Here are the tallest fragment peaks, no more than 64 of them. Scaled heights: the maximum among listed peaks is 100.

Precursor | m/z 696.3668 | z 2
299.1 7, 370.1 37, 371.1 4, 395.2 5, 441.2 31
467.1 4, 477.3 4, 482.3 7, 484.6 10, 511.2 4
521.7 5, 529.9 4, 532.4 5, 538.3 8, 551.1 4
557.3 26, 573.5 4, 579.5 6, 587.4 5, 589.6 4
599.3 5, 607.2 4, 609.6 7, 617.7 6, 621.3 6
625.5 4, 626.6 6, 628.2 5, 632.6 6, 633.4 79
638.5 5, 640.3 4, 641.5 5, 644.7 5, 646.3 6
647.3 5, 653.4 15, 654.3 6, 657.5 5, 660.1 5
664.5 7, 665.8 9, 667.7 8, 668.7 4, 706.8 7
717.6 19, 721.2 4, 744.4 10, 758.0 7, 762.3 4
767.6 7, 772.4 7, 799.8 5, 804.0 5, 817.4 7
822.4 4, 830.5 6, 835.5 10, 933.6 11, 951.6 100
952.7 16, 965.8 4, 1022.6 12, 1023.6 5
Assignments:
y5 557.3
y9 951.6
y10 +A 1022.6
b3 +[Acetyl]-AAN 299.1
b4 +A 370.1
b5 +A 441.2
b6 +P 538.3
b9 +SPL 835.5
y6-17 653.4
y9-18 933.6
b7-18 607.2
b9-18 817.4
b4 iso1 371.1
y6-17 iso1 654.3
y9 iso1 952.7
y10 iso1 1023.6
Plausible peptides:
1. [Acetyl]-AANAAPSPLPLDGR (confidence 0.99)
Mods: acetylation on the N-terminus | Molecular formula: C60H98N18O20 | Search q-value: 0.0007

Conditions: Species listed for the study: Triticum aestivum and [Pennisetum] glaucum subsp. monodii. The sample: extract: total protein, SDS-PAGE pre-fractionated, in-gel tryptic digest. The digest was prepared with trypsin. Measured on LTQ Orbitrap Elite (CID). Expect fragment mass errors of up to 0.5 m/z.